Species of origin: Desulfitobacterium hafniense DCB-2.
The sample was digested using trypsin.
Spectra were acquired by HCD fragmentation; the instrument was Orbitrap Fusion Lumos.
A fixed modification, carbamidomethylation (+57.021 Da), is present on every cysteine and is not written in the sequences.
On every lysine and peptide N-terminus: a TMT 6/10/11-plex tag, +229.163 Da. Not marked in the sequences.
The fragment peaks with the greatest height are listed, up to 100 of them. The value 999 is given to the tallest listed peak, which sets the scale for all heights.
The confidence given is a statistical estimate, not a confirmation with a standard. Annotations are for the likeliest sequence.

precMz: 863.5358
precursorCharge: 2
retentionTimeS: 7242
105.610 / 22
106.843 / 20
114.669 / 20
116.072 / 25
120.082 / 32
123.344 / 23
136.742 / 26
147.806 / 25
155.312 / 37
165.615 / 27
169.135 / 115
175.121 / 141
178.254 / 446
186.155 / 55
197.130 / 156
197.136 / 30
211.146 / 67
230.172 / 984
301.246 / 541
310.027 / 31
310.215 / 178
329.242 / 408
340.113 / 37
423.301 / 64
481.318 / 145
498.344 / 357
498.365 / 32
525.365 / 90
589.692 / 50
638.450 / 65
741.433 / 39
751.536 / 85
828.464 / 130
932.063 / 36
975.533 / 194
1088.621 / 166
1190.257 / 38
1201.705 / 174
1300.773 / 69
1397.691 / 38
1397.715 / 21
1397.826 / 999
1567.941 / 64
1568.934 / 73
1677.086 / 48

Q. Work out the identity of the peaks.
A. y1 175.12, y4 498.34, y7 741.43, y8 828.46, y9 975.53, y10 1088.62, y11 1201.71, y12 1300.77, y13 1397.83, b1 329.24, b3 525.37, b4 638.45, b5 751.54, y4-NH3 481.32, a1 301.25, int. PV-CO 169.14, int. PV 197.13, int. PL 211.15, int. PVL 310.22, int. PVLL 423.30, immonium F 120.08, intact tag 230.17

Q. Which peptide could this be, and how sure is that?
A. VPVLLFSGGEPLIR, probability 0.99